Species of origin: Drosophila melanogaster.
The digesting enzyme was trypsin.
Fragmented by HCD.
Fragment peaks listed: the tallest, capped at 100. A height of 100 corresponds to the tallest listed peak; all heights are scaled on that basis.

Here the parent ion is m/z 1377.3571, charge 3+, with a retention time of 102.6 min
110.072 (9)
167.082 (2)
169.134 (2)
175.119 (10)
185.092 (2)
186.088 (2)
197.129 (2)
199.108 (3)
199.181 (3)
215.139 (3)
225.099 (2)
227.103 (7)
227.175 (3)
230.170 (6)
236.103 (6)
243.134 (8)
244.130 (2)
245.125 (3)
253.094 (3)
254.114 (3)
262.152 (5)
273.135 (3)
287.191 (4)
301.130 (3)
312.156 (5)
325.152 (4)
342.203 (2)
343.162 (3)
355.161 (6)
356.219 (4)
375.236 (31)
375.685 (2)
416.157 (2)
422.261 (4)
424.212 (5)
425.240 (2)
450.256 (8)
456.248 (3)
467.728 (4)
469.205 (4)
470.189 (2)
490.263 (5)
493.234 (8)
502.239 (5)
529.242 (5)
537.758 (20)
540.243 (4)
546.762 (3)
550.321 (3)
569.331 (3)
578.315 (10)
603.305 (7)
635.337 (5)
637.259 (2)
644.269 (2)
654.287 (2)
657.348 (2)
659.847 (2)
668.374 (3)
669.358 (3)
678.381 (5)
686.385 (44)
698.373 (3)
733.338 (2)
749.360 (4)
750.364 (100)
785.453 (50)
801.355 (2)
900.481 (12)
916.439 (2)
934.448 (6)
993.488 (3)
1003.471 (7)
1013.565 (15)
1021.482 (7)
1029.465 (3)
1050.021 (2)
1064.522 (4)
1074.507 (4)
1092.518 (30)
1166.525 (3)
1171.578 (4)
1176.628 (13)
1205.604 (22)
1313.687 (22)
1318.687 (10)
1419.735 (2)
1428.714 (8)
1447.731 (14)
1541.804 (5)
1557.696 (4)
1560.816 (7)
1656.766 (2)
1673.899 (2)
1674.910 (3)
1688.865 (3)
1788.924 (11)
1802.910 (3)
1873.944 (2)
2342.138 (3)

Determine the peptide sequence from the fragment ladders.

For precursor m/z 1377.3571 and charge 3+: neutral mass 4129.049 Da.

y ions, from the C-terminus, starting at water plus a proton (19.018):
y1 175.119: +156.101 = R
y2 262.152: +87.033 = S
y3 375.236: +113.084 = L/I
y4 490.263: +115.027 = D
y6 686.385: +196.122 = perhaps P + V (order unknown)
y7 785.453: +99.068 = V
y8 900.481: +115.028 = D
y9 1013.565: +113.084 = L/I
y10 1176.628: +163.063 = Y
y11 1313.687: +137.059 = H
y12 1428.714: +115.027 = D
y13 1541.804: +113.090 = L/I
y14 1688.865: +147.061 = F
y15 1802.910: +114.045 = N
y16 1873.944: +71.034 = A
y? 2342.138: +468.194 = an unread stretch
Step from the last y ion to MH+: 1787.92 = an unread stretch

b-ion ladder, read starting at the N-terminus, from a single proton (1.007):
b1 287.191: +286.184 = G with the terminal +229.16
b2 450.256: +163.065 = Y
b3 578.315: +128.059 = Q
b4 635.337: +57.022 = G
b5 750.364: +115.027 = D
b7 934.448: +184.084 = perhaps P + S (order unknown)
b8 1021.482: +87.034 = S
b9 1092.518: +71.036 = A
b10 1205.604: +113.086 = L/I
b11 1318.687: +113.083 = L/I
b12 1447.731: +129.044 = E
b13 1560.816: +113.085 = L/I
b14 1673.899: +113.083 = L/I
b15 1788.924: +115.025 = D

Together the steps give (tmt)-GYQGD<184.084>SALLELLD<468.194>ANFLDHYLDV<196.122>DLSR, with each open stretch written as its mass. Each L may be isoleucine.

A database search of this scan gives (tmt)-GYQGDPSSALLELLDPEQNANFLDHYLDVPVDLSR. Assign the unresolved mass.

184.084: PS, 184.085 by calculation
468.194: PEQN, 468.197 by calculation
196.122: PV, 196.121 by calculation
The whole peptide comes to 4129.048 Da, against 4129.049 measured.

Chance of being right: 99%
Annotation:
- 110.072: Imm-H
- 167.082: int(PS-H2O)
- 169.134: int(VP-CO)
- 175.119: y1
- 185.092: int(PS)
- 186.088: int(QG)
- 197.129: int(VP)
- 199.108: int(PE-CO)
- 199.181: int(LL-CO)
- 215.139: int(LE-CO)
- 225.099: int(DH-CO)
- 227.103: int(PE)
- 227.175: int(LL)
- 230.170: tag ion
- 243.134: int(LE)
- 245.125: y2-NH3
- 253.094: int(DH)
- 262.152: y2
- 273.135: int(HY-CO)
- 287.191: b1
- 301.130: int(HY)
- 312.156: int(DVP)
- 342.203: int(LLD)
- 343.162: int(PSSA)
- 355.161: int(PEQ)
- 356.219: int(LLE)
- 375.236: y3
- 416.157: int(DHY)
- 422.261: a2
- 425.240: int(LDVP)
- 450.256: b2
- 456.248: int(PSSAL)
- 469.205: int(PEQN)
- 470.189: int(DPEQ)
- 490.263: y4
- 529.242: int(LDHY)
- 540.243: int(PEQNA)
- 550.321: a3
- 569.331: int(PSSALL)
- 578.315: b3
- 635.337: b4
- 654.287: int(PEQNAN)
- 657.348: y11++
- 668.374: y6-H2O
- 669.358: y6-NH3
- 686.385: y6
- 733.338: b5-NH3
- 750.364: b5
- 785.453: y7
- 900.481: y8
- 916.439: b7-H2O
- 934.448: b7
- 993.488: a8
- 1003.471: b8-H2O
- 1013.565: y9
- 1021.482: b8
- 1050.021: y18-NH3++
- 1064.522: a9
- 1074.507: b9-H2O
- 1092.518: b9
- 1171.578: y20++
- 1176.628: y10
- 1205.604: b10
- 1313.687: y11
- 1318.687: b11
- 1419.735: a12
- 1428.714: y12
- 1447.731: b12
- 1541.804: y13
- 1560.816: b13
- 1673.899: b14
- 1674.910: b14 13C
- 1688.865: y14
- 1788.924: b15
- 1802.910: y15
- 1873.944: y16
- 2342.138: y20